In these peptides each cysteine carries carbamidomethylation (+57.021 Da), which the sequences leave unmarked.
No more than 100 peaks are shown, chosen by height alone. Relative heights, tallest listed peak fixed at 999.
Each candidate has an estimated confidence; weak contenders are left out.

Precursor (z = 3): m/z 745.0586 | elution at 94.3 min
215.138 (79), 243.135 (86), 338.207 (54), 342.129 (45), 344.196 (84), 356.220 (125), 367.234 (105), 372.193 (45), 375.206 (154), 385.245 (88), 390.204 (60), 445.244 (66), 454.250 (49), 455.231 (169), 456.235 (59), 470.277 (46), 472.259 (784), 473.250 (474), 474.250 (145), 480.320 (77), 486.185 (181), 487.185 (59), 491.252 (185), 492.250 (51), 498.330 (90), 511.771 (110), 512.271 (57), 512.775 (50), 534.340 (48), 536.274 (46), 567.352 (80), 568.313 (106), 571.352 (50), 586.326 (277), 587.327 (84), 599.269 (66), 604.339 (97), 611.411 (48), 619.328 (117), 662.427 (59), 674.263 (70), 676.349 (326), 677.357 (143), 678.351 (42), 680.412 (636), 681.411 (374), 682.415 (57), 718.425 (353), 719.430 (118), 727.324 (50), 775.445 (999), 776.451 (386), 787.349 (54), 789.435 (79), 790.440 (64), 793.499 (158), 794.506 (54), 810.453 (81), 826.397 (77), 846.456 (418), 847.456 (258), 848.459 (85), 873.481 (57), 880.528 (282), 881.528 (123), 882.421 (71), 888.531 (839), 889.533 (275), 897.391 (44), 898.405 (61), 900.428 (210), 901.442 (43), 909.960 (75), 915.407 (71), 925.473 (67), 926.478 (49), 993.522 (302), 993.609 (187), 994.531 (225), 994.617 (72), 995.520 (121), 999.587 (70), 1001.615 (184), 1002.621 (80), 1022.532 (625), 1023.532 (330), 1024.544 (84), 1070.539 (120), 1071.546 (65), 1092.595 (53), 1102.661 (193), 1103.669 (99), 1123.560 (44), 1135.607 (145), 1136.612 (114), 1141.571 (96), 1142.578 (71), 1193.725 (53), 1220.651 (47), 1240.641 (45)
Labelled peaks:
* 375.206 = y3
* 454.250 = y4-H2O
* 455.231 = y4-NH3
* 456.235 = y4-NH3 iso1
* 472.259 = y4
* 486.185 = PTDGD internal
* 487.185 = PTDGD internal iso1
* 599.269 = PTDGDI internal
* 619.328 = y5
* 676.349 = y6
* 677.357 = y6 iso1
* 789.435 = y7
* 790.440 = y7 iso1
* 846.456 = y8
* 847.456 = y8 iso1
* 848.459 = y8 iso2
* 882.421 = b9-H2O
* 900.428 = b9
* 909.960 = y18^2+
* 993.522 = y9
* 994.531 = y9 iso1
* 1070.539 = b11
* 1071.546 = b11 iso1
* 1092.595 = y10
* 1123.560 = b12-H2O
* 1141.571 = b12
* 1142.578 = b12 iso1
* 1220.651 = y12
* 1240.641 = b13
Candidates:
  IITSPTDGDIGAVFGLGFPPMK (confidence 0.99)
Mods: none; Formula: C103H161N23O30S; Theoretical neutral mass: 2232.1500 Da; Error: +1.8 ppm; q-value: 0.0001; Observed mass: 2232.154 Da
Further peaks fit a co-eluting peptide: ALLSILSIPLPTPR, charge 2, m/z 745.97; its peaks: b4 385.245, b5 498.330, b6 611.411, y6 680.412, y7 793.499, y8 880.528, y9 993.609, y11 1193.725

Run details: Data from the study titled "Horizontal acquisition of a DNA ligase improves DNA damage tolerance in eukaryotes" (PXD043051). The sample is from Adineta vaga. Conditions of this sample: material: whole animal soluble protein extract. Digestion enzyme: trypsin. Mass spectrometer: timsTOF Pro.